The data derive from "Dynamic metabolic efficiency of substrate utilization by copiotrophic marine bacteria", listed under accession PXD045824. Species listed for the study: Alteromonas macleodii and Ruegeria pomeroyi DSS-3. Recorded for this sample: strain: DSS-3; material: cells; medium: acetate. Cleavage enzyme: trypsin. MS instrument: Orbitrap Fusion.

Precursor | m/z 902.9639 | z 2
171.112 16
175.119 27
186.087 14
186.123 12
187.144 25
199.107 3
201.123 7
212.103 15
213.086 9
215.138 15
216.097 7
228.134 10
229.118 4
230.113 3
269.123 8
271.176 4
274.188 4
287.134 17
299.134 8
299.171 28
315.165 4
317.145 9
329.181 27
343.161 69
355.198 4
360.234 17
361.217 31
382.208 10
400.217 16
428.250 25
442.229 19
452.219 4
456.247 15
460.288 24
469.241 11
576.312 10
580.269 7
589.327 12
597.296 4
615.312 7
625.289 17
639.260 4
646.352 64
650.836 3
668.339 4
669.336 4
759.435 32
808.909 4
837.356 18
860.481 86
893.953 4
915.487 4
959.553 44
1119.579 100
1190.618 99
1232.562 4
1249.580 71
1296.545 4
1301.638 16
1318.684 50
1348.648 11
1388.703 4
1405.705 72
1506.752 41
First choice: LGQTSQAC(cam)VTLGEVSVR
How sure: confident
Not ruled out: none
PTMs: carbamidomethylation on C8
Calculated mass: 1803.9149 Da
Error: -0.9 ppm
Explained intensity: 72%
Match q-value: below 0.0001
Species: Ruegeria pomeroyi
Marked peaks: 171.112 is b2, 175.119 is y1, 186.087 is int. GQ, 187.144 is int. TL-CO, 201.123 is int. VT, 212.103 is int. QT-H2O, 215.138 is int. TL, 216.097 is int. SQ, 229.118 is int. EV, 230.113 is int. QT, 269.123 is int. GQT-H2O, 271.176 is a3, 274.188 is y2, 287.134 is int. GQT, 299.134 is int. QTS-H2O, 299.171 is b3, 317.145 is int. QTS, 361.217 is y3, 382.208 is b4-H2O, 400.217 is b4, 460.288 is y4, 469.241 is b5-H2O, 589.327 is y5, 597.296 is b6-H2O, 615.312 is b6, 646.352 is y6, 650.836 is y12-H2O²⁺, 668.339 is b7-H2O, 759.435 is y7, 808.909 is y15-H2O²⁺, 860.481 is y8, 893.953 is parent-H2O²⁺, 959.553 is y9, 1119.579 is y10, 1190.618 is y11, 1301.638 is y12-NH3, 1318.684 is y12, 1405.705 is y13, 1506.752 is y14
Another precursor seems to contribute: INDIVPNFEADTDKGR/2 at m/z 902.45, with 228.134 is b2, 343.161 is b3, 360.234 is y3, 456.247 is b4, 576.312 is y5, 1249.580 is y11, 1348.648 is y12